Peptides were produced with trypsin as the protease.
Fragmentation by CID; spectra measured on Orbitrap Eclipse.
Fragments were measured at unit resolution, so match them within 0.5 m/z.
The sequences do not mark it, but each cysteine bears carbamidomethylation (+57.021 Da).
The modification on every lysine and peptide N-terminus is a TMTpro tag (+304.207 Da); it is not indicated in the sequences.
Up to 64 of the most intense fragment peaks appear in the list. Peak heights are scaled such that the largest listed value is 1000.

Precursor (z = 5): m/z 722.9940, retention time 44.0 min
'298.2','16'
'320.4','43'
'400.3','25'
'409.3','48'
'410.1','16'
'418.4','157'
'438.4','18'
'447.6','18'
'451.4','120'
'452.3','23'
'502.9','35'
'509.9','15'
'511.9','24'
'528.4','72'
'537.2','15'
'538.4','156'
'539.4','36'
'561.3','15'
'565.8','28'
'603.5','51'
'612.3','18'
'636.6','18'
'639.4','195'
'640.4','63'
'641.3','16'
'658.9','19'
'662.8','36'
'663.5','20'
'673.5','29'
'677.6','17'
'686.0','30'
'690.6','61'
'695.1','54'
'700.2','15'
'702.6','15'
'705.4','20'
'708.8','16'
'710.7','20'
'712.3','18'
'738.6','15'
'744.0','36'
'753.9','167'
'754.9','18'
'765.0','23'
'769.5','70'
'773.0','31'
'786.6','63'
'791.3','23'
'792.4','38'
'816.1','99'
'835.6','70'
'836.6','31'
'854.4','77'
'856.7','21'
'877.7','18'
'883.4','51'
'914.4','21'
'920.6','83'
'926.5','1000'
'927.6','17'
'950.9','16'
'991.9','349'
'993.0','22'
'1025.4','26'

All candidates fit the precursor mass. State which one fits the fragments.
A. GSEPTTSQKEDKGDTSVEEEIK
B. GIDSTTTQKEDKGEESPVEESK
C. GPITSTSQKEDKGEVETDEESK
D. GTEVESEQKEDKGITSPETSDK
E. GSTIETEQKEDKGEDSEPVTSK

(E)
b and y ions that find a matching peak: 7 for A, 9 for B, 8 for C, 7 for D and 20 for E.

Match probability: 0.99
Ion assignments: 320.4 is y(3)^2, 418.4 is y(5)^2, 451.4 is y(1), 452.3 is y(1) iso1, 538.4 is y(2), 539.4 is y(2) iso1, 639.4 is y(3), 640.4 is y(3) iso1, 753.9 is b(12)^3, 792.4 is b(5), 816.1 is b(14)^3, 835.6 is y(5), 836.6 is y(5) iso1, 920.6 is b(17)-18^3 or b(17)-17^3, 926.5 is b(17)^3, 991.9 is b(19)^3